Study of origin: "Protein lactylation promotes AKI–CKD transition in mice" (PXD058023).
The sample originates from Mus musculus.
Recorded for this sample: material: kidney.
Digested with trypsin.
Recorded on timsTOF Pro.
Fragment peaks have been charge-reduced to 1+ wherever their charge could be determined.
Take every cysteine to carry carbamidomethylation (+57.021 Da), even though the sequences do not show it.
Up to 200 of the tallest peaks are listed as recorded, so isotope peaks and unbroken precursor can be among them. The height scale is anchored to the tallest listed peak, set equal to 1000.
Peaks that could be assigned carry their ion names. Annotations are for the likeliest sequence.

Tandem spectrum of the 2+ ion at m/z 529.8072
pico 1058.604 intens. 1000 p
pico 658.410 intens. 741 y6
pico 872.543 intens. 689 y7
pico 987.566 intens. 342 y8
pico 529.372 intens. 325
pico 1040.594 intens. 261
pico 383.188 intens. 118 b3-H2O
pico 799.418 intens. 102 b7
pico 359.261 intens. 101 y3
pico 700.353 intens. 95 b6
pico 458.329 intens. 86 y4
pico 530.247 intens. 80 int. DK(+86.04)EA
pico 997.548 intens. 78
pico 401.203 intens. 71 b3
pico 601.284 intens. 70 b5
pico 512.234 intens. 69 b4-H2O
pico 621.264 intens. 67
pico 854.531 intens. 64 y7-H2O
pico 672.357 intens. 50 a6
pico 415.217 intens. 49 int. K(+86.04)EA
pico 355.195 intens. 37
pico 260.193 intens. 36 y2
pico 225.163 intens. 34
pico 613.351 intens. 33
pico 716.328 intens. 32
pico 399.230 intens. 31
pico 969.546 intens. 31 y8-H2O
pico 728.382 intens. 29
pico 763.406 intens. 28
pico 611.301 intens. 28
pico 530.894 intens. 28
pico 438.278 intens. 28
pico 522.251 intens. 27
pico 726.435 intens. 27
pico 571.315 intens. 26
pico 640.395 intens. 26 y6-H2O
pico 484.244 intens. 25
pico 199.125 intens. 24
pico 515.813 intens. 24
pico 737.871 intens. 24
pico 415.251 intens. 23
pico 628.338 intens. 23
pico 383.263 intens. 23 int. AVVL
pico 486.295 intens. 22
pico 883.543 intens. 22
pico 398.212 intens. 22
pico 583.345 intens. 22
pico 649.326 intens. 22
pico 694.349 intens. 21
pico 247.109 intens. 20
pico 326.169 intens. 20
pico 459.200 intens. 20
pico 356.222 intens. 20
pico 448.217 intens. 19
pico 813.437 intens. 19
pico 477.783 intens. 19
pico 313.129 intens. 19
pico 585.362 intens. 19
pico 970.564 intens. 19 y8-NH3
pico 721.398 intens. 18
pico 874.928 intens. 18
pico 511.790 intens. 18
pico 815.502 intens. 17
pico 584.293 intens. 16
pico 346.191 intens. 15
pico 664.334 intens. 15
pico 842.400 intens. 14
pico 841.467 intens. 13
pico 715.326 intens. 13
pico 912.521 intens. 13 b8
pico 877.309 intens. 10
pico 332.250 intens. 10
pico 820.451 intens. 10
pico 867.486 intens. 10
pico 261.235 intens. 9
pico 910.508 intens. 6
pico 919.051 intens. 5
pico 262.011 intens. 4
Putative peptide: ADK(+86.04)EAVVLK
Probability correct: 0.90
Modified residues: hydroxyisobutyrylation on K3 | Mass error: -2.0 ppm | Explained intensity: 68% | Bond coverage: 7 of 8 | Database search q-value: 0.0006 | From protein: Peroxisomal membrane protein 11A (Pex11a, Q9Z211) | Location: 36-44 | Taxon: Mus musculus | Neutral mass: 1057.600 Da | Order taken from the database: E4-A5